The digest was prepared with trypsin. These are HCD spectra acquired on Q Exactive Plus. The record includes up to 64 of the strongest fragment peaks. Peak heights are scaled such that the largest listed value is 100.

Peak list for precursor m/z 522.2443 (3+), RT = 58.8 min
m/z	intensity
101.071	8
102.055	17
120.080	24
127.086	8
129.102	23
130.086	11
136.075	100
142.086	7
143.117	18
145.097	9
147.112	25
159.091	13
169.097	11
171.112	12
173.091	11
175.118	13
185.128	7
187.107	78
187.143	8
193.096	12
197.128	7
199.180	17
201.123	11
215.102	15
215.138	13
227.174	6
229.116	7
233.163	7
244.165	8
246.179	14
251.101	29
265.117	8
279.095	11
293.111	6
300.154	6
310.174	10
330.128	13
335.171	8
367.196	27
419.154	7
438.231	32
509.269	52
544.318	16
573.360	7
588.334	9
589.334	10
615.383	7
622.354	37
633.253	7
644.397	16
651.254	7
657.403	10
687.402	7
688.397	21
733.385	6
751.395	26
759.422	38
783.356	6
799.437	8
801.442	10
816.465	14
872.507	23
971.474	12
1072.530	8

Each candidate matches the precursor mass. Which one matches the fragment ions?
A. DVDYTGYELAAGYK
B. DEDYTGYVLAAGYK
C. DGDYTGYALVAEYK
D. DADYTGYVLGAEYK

Option A. Matched b and y ions stand at 12 for A, 6 for B, 2 for C and 2 for D.

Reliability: 0.99
Interpreted peaks: 136.075 = imm Y | 187.107 = a2 | 509.269 = y5 | 622.354 = y6 | 438.231 = y4 | 251.101 = int DY-CO | 367.196 = y3 | 751.395 = y7 | 147.112 = y1 | 129.102 = y1-H2O | 102.055 = imm E | 215.102 = b2 | 330.128 = b3 | 971.474 = y9 | 130.086 = y1-NH3 | 279.095 = int DY | 310.174 = y2 | 265.117 = int YT | 1072.530 = y10 | 651.254 = b6 | 185.128 = int LA | 633.253 = b6-H2O | 293.111 = int YE | 733.385 = y7-H2O